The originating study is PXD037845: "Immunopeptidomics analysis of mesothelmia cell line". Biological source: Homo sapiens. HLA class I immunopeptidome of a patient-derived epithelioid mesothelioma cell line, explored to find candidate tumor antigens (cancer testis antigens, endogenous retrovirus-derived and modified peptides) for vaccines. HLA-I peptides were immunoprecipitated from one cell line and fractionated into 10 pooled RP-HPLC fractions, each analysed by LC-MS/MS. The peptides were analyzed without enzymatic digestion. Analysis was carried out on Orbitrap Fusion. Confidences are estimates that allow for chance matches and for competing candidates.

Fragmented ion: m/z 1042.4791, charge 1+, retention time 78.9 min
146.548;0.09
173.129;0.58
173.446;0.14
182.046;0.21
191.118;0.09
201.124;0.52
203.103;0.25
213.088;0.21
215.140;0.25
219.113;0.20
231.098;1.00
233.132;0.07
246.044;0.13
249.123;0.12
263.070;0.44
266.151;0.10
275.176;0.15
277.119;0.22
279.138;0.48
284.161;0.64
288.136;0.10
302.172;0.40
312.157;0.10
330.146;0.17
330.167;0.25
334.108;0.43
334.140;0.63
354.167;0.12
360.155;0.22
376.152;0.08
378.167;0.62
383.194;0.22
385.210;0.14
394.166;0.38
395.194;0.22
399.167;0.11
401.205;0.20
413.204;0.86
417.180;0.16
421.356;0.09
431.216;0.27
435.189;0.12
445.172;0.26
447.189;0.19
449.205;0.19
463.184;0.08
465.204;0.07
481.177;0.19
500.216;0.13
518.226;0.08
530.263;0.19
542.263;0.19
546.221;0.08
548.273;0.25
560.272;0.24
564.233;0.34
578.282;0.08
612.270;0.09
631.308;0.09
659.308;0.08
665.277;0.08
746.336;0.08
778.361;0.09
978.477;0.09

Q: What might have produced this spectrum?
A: SITEFADM[Oxidation]L (0.99)

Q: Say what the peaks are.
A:
173.129  a2
201.124  b2
215.140  y2-CH4SO
279.138  y2
302.172  b3
330.167  y3-CH4SO
334.108  int(ADM[Oxidation])
334.140  int(FAD)
360.155  int(TEF-H2O)
376.152  y3-H2O
378.167  int(TEF)
394.166  y3
401.205  y4-CH4SO
413.204  b4-H2O
431.216  b4
447.189  y4-H2O
449.205  int(TEFA)
463.184  int(EFAD)
465.204  y4
481.177  int(FADM[Oxidation])
548.273  y5-CH4SO
560.272  b5-H2O
578.282  b5
612.270  y5
631.308  b6-H2O
746.336  b7-H2O
778.361  y7-CH4SO
978.477  precursor-CH4SO

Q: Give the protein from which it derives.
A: Plectin (PLEC, Q15149), residues 4365 to 4373.